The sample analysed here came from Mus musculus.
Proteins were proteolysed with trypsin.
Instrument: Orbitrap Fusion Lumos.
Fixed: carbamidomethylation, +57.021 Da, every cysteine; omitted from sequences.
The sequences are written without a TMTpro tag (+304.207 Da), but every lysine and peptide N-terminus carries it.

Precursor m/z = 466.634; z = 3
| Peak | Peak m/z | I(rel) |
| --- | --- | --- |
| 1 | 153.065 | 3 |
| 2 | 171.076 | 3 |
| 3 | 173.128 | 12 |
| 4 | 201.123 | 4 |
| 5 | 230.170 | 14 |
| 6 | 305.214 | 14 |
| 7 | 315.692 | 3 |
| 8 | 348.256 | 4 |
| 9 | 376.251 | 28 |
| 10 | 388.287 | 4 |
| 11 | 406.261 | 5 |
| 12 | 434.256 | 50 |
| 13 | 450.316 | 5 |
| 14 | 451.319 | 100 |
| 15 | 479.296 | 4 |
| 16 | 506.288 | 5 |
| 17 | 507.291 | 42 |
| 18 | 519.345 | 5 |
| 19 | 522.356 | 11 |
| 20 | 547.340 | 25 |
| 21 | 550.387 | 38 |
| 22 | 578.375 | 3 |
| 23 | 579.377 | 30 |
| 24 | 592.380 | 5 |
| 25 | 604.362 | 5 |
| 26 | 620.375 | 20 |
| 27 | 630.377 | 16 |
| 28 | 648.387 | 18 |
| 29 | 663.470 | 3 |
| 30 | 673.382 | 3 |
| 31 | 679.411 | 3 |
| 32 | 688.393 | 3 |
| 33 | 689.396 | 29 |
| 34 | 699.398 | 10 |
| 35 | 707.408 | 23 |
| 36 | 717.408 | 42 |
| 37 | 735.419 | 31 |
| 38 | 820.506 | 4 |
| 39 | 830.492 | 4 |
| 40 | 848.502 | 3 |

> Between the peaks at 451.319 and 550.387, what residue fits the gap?
The match is valine (V): gap 99.068, residue mass 99.068.

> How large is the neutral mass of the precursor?
That works out to 1396.880 Da: (m/z − 1.00728) × 3.

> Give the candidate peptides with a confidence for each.
ELTSLVK
Certainty: 0.99

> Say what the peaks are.
- y_1, 451.32
- y_2, 550.39
- y_3, 663.47
- b_1, 434.26
- b_2, 547.34
- b_3, 648.39
- b_4, 735.42
- b_5, 848.50
- b_3-H2O, 630.38
- b_4-H2O, 717.41
- b_5-H2O, 830.49
- a_1, 406.26
- a_2, 519.35
- a_5, 820.51
- int(SL-CO), 173.13
- int(SL), 201.12
- whole tag, 305.21

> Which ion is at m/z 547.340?
The peak at m/z 547.340 comes from b_2, that is, the first 2 residues (EL), charge 1+.

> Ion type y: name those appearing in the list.
y1, y2 and y3.